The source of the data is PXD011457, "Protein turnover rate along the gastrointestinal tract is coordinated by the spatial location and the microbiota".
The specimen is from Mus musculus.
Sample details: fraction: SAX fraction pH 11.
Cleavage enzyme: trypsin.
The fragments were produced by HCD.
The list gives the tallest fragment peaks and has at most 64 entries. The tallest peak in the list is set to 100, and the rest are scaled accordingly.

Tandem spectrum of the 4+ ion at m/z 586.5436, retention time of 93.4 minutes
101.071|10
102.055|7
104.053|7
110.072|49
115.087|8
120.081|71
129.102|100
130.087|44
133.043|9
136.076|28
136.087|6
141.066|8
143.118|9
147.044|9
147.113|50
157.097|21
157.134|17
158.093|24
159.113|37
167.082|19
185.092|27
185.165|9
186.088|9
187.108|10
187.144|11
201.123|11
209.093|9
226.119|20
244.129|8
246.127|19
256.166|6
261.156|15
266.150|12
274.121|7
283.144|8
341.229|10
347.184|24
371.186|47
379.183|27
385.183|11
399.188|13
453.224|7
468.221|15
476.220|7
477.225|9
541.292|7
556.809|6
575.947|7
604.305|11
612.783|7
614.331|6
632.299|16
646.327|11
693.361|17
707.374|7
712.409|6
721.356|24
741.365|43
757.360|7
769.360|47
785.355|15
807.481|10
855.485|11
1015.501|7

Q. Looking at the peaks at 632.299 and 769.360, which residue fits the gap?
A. Between the peaks lies a gap of 137.061, matching histidine (H), for which the residue mass is 137.059.

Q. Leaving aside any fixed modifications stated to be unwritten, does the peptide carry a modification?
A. The answer is yes: carbamidomethylation on C5 and oxidation on M18.

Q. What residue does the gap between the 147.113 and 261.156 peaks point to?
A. The residue matching the gap of 114.043 is asparagine (N), residue mass 114.043.

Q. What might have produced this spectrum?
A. ALRMC[Carbamidomethyl]HPSVDGFTPRLPM[Oxidation]NK
Chance of being right: 0.98

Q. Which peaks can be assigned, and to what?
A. M immonium 104.053, H immonium 110.072, F immonium 120.081, y1-H2O 129.102, y1-NH3 130.087, C(cam) immonium 133.043, y1 147.113, a2 157.134, y2-NH3 244.129, y2 261.156, b3 341.229, b6²⁺ 385.183, int PSVD 399.188, b8-H2O²⁺ 468.221, b8²⁺ 477.225, b15³⁺ 575.947, a5 604.305, b11²⁺ 612.783, y11-CH4SO²⁺ 614.331, b5 632.299, y11²⁺ 646.327, a6 741.365, b6 769.360, y7-CH4SO 807.481

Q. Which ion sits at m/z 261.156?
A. That peak, m/z 261.156, is y2: the last 2 residues (NK), charge 1+.

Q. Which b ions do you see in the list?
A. b3, b5, b6, b8, b11 and b15.

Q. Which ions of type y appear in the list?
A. y1, y2 and y11.